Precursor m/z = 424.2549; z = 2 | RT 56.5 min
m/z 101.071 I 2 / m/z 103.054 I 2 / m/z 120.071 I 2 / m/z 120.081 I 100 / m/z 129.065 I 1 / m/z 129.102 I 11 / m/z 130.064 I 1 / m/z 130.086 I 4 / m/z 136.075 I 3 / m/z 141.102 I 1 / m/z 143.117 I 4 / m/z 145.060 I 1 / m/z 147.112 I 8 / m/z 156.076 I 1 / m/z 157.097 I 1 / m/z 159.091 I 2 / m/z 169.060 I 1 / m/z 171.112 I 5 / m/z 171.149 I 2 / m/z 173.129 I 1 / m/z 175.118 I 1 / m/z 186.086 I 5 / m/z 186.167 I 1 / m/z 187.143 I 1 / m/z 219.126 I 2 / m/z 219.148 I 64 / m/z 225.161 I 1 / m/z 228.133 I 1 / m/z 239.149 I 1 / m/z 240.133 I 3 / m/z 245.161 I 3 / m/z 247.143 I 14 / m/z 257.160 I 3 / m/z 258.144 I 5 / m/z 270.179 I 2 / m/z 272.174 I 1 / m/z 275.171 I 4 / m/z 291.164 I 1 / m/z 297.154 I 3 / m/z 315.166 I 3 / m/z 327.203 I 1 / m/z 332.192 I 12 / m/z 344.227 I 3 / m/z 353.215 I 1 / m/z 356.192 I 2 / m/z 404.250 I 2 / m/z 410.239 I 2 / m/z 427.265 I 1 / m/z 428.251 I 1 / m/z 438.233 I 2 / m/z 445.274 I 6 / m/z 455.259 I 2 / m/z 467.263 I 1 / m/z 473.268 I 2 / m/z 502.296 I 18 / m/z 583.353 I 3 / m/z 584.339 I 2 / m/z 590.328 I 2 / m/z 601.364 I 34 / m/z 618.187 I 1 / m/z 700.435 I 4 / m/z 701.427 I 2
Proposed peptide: FVVGLGQK [secure, 99%]
Elemental formula: C40H66N10O10
Share of listed intensity explained: 84%
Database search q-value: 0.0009
Protein match: 26S proteasome regulatory subunit 7 homolog (DASC09_010910, A0AAV5QGN8)
Location: 152-159
Observed mass: 846.495 Da
Ions assigned:
* 147.112 = y1+ +K
* 275.171 = y2+ +Q
* 332.192 = y3+ +G
* 445.274 = y4+ +L
* 502.296 = y5+ +G
* 601.364 = y6+ +V
* 700.435 = y7+ +V
* 247.143 = b2+ +FV
* 129.102 = y1-H2O+
* 130.086 = y1-NH3+
* 257.160 = y2-H2O+
* 258.144 = y2-NH3+
* 315.166 = y3-NH3+
* 427.265 = y4-H2O+
* 428.251 = y4-NH3+
* 584.339 = y6-NH3+
* 219.148 = a2+
* 143.117 = GL-CO internal
* 157.097 = VG internal
* 171.112 = GL internal
* 186.086 = GQ internal
* 228.133 = GLG internal
* 270.179 = VGL internal
* 327.203 = VGLG internal
* 356.192 = GLGQ internal
* 101.071 = Imm-Q
* 120.081 = Imm-F

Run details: Protease for the digest: trypsin. Instrument used: Q Exactive. Fragmentation used: HCD.